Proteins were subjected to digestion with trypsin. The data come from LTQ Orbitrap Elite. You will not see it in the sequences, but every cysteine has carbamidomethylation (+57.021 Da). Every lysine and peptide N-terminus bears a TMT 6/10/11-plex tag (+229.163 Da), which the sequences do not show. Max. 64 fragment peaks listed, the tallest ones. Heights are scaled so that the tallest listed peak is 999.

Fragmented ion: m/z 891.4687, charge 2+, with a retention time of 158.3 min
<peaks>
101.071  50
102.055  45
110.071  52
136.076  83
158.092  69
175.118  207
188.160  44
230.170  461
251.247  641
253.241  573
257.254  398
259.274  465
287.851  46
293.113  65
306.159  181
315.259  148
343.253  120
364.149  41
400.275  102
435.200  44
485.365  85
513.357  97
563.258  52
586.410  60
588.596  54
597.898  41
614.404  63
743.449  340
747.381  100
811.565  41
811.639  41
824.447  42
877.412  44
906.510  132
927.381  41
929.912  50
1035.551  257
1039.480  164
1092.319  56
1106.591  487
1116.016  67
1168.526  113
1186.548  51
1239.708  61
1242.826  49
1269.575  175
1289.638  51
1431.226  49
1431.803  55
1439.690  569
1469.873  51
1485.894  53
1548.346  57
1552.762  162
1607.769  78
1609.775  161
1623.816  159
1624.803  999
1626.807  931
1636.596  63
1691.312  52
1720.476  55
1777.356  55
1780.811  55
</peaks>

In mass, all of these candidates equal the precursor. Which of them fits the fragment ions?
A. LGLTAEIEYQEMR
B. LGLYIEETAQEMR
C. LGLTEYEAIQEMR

C

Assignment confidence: high, 99%
Ions assigned: 101.07 [Imm-Q] | 102.06 [Imm-E] | 136.08 [Imm-Y] | 158.09 [y1-NH3] | 175.12 [y1] | 230.17 [tag ion] | 306.16 [y2] | 315.26 [a1] | 343.25 [b1] | 364.15 [int(YEA)] | 400.28 [b2] | 435.20 [y3] | 485.37 [a3] | 513.36 [b3] | 563.26 [y4] | 586.41 [a4] | 614.40 [b4] | 743.45 [b5] | 747.38 [y6] | 906.51 [b6] | 1035.55 [b7] | 1039.48 [y8] | 1106.59 [b8] | 1168.53 [y9] | 1269.58 [y10] | 1439.69 [y12]